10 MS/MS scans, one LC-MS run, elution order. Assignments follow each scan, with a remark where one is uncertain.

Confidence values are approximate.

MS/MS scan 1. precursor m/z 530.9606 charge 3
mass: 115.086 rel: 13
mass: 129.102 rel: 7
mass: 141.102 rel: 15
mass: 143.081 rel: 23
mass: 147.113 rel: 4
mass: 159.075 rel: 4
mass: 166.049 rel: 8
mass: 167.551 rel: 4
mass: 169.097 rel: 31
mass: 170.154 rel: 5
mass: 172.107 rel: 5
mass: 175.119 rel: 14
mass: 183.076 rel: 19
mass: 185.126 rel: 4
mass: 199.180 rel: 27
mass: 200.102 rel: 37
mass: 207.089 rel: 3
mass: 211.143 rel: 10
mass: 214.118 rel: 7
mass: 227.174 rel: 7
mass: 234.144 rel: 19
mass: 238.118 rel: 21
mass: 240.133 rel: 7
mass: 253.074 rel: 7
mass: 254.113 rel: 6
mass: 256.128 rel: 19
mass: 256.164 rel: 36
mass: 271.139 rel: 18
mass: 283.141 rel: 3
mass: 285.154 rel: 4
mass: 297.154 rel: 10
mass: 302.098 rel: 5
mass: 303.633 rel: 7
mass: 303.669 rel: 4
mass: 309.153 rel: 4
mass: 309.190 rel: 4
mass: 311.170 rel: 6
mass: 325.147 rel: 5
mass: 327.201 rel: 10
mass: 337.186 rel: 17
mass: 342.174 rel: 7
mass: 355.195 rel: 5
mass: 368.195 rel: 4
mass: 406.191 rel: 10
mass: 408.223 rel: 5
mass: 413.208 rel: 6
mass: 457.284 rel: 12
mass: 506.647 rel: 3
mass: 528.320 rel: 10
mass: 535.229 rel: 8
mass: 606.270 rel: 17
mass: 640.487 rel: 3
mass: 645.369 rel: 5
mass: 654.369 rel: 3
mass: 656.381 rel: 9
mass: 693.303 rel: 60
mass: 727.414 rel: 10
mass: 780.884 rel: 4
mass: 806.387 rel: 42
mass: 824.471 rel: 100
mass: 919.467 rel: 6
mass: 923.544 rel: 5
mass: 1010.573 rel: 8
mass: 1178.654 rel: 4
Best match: AQAAAPASVPAQAPK(+57.02)R
Chance of being right: 75%
Other candidates: something else (prob. 25%)
Annotation: 824.471 [y7], 200.102 [b2], 238.118 [PAS-H2O internal], 183.076 [b2-NH3], 256.128 [PAS internal], 271.139 [b3], 175.119 [y1], 457.284 [y3], 297.154 [PAQ internal], 727.414 [y6], 528.320 [y4], 656.381 [y5], 1010.573 [y9], 342.174 [b4], 214.118 [AAA internal], 240.133 [AAP internal], 311.170 [AAAP internal], 254.113 [b3-NH3], 413.208 [b5], 325.147 [b4-NH3], 923.544 [y8], 172.107 [a2], 355.195 [PASV internal], 1178.654 [y11]

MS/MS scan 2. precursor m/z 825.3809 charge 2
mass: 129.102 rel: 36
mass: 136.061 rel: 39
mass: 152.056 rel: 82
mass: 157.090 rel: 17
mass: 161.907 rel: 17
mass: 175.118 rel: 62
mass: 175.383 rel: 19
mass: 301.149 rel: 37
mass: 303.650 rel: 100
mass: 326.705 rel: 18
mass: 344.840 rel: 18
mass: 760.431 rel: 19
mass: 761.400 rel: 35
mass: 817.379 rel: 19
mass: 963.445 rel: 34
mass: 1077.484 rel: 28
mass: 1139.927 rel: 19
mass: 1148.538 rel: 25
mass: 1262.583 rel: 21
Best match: not identified

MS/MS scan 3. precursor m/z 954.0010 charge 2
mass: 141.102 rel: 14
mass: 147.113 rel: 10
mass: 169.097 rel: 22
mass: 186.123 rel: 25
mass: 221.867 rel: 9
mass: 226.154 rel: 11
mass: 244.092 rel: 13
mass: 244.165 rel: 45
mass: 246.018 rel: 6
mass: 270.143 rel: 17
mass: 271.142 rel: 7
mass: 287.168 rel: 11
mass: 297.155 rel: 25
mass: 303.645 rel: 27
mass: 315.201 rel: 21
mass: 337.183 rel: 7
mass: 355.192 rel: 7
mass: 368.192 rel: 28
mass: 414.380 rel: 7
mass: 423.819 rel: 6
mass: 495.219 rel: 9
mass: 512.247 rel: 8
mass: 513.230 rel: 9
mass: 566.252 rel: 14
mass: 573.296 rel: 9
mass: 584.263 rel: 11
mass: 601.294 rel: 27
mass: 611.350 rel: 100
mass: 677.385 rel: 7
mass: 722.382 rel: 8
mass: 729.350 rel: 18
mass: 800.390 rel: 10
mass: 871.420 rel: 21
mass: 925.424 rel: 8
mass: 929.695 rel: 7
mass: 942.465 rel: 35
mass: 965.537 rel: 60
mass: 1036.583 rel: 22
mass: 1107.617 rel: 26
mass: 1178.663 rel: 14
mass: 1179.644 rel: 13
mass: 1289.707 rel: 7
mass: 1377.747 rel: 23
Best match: DQTK(+57.02)AQAAAPASVPAQAPK
Chance of being right: 70%
Other candidates: something else (prob. 30%)
Annotation: 611.350 [y6], 965.537 [y10], 244.165 [y2], 942.465 [b9], 368.192 [PAQA internal], 601.294 [b5], 1107.617 [y12], 297.155 [PAQ internal], 1377.747 [y15], 1036.583 [y11], 169.097 [AP internal], 315.201 [y3], 871.420 [b8], 729.350 [b6], 141.102 [AP-CO internal], 1178.663 [y13], 244.092 [b2], 584.263 [b5-NH3], 226.154 [y2-H2O], 147.113 [y1], 800.390 [b7], 573.296 [a5], 513.230 [b4-NH3], 512.247 [b4-H2O], 925.424 [b9-NH3], 271.142 [AQA internal]

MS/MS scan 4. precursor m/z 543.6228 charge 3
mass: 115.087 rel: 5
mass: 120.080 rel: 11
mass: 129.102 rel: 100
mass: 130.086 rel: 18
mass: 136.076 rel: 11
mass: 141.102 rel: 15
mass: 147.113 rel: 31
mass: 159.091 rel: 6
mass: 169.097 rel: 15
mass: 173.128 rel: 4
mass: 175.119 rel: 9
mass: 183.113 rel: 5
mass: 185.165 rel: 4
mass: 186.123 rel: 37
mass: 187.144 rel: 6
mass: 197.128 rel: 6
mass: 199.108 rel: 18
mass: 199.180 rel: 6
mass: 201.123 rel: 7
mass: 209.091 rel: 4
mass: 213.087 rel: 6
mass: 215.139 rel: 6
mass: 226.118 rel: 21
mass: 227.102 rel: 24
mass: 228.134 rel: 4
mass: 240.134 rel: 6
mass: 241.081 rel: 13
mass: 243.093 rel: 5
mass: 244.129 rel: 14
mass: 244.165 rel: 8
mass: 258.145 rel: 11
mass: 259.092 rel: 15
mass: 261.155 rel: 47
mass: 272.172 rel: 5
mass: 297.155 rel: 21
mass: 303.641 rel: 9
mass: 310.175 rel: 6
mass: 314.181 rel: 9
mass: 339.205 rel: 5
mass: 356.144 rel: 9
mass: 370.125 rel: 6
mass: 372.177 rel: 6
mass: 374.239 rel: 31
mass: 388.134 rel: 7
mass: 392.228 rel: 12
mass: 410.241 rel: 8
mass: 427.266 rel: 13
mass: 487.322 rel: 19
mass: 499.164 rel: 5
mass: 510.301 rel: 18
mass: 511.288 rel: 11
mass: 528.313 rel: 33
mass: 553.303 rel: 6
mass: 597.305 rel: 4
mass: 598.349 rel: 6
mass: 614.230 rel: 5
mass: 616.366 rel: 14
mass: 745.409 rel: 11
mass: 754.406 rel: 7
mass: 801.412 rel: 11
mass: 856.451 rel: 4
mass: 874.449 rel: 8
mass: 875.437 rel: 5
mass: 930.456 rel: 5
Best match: KGGLGGKM(+15.99)NSGPPGLGGK picked at isotope +1
Chance of being right: 85%
Other candidates: something else (prob. 15%)
Taxon: Homo sapiens
Annotation: 129.102 [y1-H2O], 261.155 [y3], 186.123 [b2], 528.313 [y6], 147.113 [y1], 374.239 [y4], 226.118 [b3-NH3], 130.086 [y1-NH3], 169.097 [b2-NH3], 244.129 [y3-NH3], 511.288 [y6-NH3], 745.409 [b8], 339.205 [b4-NH3], 228.134 [GGL internal]

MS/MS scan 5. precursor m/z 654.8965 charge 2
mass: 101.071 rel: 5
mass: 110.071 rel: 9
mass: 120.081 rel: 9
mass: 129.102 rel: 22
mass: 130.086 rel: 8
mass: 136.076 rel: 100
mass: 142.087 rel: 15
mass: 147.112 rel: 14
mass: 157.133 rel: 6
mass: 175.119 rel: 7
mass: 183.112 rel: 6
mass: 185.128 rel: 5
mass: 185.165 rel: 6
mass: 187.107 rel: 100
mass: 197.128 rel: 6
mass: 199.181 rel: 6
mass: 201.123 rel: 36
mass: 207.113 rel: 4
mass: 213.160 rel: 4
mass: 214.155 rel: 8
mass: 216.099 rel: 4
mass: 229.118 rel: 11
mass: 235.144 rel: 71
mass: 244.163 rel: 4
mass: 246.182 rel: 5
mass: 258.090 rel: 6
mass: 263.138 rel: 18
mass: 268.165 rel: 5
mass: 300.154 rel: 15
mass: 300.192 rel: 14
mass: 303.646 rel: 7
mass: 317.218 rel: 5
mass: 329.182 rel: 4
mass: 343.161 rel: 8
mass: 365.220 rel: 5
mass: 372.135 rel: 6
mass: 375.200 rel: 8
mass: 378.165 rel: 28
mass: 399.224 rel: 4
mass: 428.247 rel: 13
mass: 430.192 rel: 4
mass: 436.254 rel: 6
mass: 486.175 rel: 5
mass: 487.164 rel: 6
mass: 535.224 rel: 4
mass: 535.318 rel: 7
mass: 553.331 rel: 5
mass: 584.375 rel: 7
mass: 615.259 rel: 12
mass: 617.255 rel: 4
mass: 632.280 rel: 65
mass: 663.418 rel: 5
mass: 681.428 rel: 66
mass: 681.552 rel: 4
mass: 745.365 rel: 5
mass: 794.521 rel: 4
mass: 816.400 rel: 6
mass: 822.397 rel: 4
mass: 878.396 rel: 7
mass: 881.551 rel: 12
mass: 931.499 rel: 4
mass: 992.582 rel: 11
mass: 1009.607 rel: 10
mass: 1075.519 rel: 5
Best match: LK(+58.01)QSLPPGLAVK
Chance of being right: 75%
Other candidates: something else (prob. 25%)
Annotation: 681.428 [y7], 129.102 [y1-H2O], 147.112 [y1], 300.192 [b2], 428.247 [b3], 881.551 [y9], 992.582 [b9], 1009.607 [y10], 130.086 [y1-NH3], 584.375 [y6], 317.218 [y3], 101.071 [Imm-Q], 246.182 [y2], 794.521 [y8]

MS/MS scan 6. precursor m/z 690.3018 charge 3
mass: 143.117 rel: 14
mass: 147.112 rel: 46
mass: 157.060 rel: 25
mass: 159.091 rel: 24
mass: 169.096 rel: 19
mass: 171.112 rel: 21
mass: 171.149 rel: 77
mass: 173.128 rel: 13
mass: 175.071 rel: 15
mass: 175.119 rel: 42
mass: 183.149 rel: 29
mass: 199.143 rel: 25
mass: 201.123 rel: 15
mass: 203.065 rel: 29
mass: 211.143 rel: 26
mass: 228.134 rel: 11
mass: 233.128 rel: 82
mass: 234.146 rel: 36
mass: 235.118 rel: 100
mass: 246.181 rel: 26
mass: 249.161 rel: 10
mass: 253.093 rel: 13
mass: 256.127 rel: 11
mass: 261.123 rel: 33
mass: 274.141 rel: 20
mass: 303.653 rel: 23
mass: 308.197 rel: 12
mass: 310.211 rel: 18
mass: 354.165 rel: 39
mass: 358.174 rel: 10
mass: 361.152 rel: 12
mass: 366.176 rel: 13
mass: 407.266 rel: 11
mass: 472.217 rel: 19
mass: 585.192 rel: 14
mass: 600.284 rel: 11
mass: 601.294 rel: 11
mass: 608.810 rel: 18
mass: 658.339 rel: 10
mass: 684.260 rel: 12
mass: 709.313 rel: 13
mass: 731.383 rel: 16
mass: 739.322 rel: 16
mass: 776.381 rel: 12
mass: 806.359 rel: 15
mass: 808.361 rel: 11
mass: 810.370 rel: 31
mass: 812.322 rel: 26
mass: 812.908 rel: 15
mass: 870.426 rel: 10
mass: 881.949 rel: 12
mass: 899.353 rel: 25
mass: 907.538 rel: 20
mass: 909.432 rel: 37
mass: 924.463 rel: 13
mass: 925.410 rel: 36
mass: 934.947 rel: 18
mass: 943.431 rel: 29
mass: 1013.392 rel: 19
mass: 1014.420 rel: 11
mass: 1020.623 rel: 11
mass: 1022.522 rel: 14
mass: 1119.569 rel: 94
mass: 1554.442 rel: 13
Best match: HPHDIIDDINSGAVEC(+57.02)PAS plus a sodium ion in place of a proton (+21.982 Da), site not determined
Chance of being right: 90%
Taxon: Homo sapiens
Annotation: 235.118 [b2], 354.165 [b3-H2O], 925.410 [b8-H2O], 943.431 [b8], 812.322 [y8], 899.353 [y9], 274.141 [y3], 472.217 [b8(2+)], 1013.392 [y10], 585.192 [y5], 366.176 [HDI internal], 684.260 [y6], 228.134 [GAV internal], 600.284 [b5], 256.127 [y3-H2O]

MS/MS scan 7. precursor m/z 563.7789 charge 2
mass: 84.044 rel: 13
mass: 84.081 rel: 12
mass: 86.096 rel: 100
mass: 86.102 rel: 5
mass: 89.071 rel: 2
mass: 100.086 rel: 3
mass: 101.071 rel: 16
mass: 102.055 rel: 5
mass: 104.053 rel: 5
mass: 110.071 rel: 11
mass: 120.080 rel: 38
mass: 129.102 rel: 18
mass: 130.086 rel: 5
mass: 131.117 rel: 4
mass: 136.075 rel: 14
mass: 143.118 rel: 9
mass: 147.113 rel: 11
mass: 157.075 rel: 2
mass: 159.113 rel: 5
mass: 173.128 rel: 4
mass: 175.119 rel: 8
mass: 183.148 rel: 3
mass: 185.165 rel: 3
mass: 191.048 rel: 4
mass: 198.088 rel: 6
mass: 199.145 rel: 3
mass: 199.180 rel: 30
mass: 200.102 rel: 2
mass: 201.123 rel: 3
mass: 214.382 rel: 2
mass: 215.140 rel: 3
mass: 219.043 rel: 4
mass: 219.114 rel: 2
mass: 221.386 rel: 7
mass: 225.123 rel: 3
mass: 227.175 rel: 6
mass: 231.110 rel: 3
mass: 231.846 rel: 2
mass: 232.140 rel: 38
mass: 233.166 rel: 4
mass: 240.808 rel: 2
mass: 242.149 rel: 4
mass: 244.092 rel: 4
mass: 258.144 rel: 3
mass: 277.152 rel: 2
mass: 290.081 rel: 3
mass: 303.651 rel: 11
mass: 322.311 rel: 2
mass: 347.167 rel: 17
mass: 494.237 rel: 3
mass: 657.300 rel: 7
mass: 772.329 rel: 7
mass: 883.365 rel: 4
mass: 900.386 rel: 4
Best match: LLQDYFN(+0.98)GR
Chance of being right: 99%
Taxon: Homo sapiens
Annotation: 86.096 [Imm-L/I], 232.140 [y2], 120.080 [Imm-F], 199.180 [a2], 347.167 [y3], 101.071 [Imm-Q], 136.075 [Imm-Y], 84.044 [Imm-Q-NH3], 175.119 [y1], 657.300 [y5], 772.329 [y6], 227.175 [b2], 242.149 [LQ internal], 900.386 [y7], 244.092 [QD internal], 883.365 [y7-NH3], 494.237 [y4]

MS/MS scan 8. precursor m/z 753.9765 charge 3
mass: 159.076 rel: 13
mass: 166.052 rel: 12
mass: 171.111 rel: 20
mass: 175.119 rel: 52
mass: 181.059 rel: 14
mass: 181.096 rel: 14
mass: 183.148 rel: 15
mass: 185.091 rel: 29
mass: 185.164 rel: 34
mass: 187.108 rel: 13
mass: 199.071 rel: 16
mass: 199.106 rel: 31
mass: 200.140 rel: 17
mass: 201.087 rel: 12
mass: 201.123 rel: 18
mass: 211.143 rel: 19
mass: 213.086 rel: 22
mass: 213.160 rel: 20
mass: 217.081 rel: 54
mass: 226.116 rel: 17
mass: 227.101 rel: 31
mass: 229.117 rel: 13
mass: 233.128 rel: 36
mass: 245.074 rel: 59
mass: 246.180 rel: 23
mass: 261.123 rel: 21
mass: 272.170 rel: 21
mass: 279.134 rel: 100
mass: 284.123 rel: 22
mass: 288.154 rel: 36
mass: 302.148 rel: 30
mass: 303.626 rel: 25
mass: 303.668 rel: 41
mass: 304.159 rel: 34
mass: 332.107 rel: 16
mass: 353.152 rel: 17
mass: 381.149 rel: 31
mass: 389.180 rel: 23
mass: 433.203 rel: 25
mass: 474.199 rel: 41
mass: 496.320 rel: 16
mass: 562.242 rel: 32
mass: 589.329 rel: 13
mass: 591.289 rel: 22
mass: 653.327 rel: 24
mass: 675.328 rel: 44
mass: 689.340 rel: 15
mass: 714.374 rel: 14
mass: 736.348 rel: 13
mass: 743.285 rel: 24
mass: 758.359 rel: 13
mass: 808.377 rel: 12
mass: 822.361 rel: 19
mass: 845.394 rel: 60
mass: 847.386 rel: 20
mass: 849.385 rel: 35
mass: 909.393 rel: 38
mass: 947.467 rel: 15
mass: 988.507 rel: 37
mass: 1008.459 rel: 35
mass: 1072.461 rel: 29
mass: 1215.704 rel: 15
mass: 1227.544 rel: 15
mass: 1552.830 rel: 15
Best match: DESPEGSAADDLYSM(+15.99)LEEER picked at isotope +1
Chance of being right: 99%
Taxon: Homo sapiens
Annotation: 845.394 [y7-CH4SO], 245.074 [b2], 217.081 [a2], 175.119 [y1], 675.328 [y5], 909.393 [y7], 1008.459 [y8-CH4SO], 304.159 [y2], 562.242 [y4], 1072.461 [y8], 433.203 [y3], 284.123 [PEG internal], 822.361 [y6], 332.107 [b3], 758.359 [y6-CH4SO]

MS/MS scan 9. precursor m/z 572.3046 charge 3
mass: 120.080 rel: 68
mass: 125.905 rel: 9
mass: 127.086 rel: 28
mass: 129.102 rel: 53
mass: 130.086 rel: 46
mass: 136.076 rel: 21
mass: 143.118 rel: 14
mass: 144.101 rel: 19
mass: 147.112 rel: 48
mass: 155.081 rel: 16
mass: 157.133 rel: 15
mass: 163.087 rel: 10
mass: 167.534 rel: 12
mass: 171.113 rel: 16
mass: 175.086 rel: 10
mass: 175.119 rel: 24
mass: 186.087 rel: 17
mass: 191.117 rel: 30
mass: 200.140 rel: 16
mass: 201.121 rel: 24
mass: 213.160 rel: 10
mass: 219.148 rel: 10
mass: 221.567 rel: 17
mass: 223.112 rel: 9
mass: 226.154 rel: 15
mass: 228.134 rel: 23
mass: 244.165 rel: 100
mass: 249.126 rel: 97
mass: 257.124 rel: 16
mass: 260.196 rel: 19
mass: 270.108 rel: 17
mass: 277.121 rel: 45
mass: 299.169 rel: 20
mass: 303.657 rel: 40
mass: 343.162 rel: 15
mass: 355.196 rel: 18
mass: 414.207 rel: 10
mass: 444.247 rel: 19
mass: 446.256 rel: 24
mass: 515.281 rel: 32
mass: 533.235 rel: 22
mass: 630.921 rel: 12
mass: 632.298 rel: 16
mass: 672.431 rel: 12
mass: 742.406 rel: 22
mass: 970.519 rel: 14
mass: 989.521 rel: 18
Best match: M(+31.99)IAGQVLDINLAAEPK
Chance of being right: 85%
Other candidates: something else (prob. 15%)
Taxon: Homo sapiens
Annotation: 244.165 [y2], 249.126 [a2], 129.102 [y1-H2O], 147.112 [y1], 130.086 [y1-NH3], 277.121 [b2], 515.281 [y5], 228.134 [QV internal], 742.406 [y7], 533.235 [b5], 299.169 [NLA internal], 444.247 [y4], 355.196 [y3-H2O], 186.087 [GQ internal], 200.140 [QV-CO internal], 632.298 [b6], 257.124 [AGQ internal], 343.162 [DIN internal], 226.154 [y2-H2O], 970.519 [y9], 213.160 [VL internal]

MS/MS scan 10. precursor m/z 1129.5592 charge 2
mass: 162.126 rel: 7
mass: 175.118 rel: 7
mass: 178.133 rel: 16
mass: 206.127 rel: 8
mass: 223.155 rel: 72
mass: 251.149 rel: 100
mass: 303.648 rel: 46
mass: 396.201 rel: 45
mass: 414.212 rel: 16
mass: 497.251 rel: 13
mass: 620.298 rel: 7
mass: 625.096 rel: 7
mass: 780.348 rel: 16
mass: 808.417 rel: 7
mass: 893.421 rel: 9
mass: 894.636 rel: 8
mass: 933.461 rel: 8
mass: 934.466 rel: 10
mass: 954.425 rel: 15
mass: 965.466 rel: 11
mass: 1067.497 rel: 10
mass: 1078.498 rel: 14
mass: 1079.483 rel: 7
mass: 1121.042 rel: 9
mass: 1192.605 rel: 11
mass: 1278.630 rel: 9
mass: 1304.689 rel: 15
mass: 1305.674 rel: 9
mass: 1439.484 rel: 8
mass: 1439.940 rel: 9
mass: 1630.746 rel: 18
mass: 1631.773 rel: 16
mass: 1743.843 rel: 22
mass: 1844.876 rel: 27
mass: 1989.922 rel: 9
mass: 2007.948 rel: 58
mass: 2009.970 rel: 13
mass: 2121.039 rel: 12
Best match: HLYTLD(-18.01)GGDIINALC(+57.02)FSPNR
Chance of being right: 45%
Other candidates: HLYTLDGGD(-18.01)IINALC(+57.02)FSPNR (prob. 40%)
Taxon: Homo sapiens
Annotation under the best match: 251.149 [b2], 223.155 [a2], 2007.948 [y18], 396.201 [b3-H2O], 1844.876 [y17], 1743.843 [y16], 1630.746 [y15], 780.348 [y6], 414.212 [b3], 1304.689 [y11], 954.425 [b9], 1078.498 [y9], 497.251 [b4-H2O], 2121.039 [y19], 1067.497 [b10], 1989.922 [y18-H2O], 1121.042 [precursor-NH3(2+)], 893.421 [y7], 175.118 [y1]

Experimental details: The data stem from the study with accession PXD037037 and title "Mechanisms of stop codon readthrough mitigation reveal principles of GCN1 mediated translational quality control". Organisms in this study: Caenorhabditis elegans and Homo sapiens. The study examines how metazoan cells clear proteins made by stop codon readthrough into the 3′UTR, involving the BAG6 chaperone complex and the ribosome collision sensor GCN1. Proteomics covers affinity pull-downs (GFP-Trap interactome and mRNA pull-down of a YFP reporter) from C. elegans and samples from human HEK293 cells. Protease used: trypsin. Instrument = Q Exactive HF; fragmentation = HCD.